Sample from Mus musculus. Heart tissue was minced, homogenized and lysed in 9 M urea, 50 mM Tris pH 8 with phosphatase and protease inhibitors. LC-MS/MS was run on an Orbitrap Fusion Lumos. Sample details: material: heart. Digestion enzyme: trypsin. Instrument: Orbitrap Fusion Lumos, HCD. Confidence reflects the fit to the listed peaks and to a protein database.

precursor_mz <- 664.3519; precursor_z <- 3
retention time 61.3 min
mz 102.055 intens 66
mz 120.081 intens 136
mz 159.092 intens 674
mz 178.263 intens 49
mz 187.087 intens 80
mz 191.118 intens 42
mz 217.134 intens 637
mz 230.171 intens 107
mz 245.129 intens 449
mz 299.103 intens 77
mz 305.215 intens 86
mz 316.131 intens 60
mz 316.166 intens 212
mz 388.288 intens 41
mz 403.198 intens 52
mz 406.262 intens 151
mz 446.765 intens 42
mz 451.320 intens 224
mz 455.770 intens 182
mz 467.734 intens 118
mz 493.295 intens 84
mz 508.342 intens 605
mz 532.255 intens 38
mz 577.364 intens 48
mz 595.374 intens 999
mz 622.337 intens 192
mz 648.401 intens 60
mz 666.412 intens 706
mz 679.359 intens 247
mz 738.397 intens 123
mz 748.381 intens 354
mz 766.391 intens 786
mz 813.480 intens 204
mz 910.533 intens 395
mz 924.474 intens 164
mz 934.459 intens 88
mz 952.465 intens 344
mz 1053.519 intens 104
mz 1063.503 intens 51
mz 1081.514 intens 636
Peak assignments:
y3+	595.374
b5+	766.391
y4+	666.412
immonium W	159.092
PF-CO internal	217.134
b7+	1081.514
y2+	508.342
PF internal	245.129
y6+	910.533
b5-H2O+	748.381
b6+	952.465
b4+	679.359
y1+	451.320
PFA internal	316.166
y5+	813.480
b3+	622.337
y6++	455.770
a6+	924.474
b1+	406.262
immonium F	120.081
a5+	738.397
a7+	1053.519
b6-H2O+	934.459
tag ion	305.215
b2+	493.295
immonium E	102.055
y4-H2O+	648.401
WE internal	316.131
PFAS internal	403.198
b7-H2O+	1063.503
y3-H2O+	577.364
y6-H2O++	446.765
Call: (tmtpro)-TSEGSWEPFASGK(tmtpro) (high)
PTMs: a TMTpro tag on the N-terminus and a TMTpro tag on K13
Elemental formula: C77[13C]14H137N17[15N]4O28
Bond coverage: 12 of 12
Protein match: Transthyretin (Ttr, P07309)
Position in protein: 56-68
Taxon: Mus musculus
Neutral mass: 1990.034 Da
Order not fixed by the main ion series: none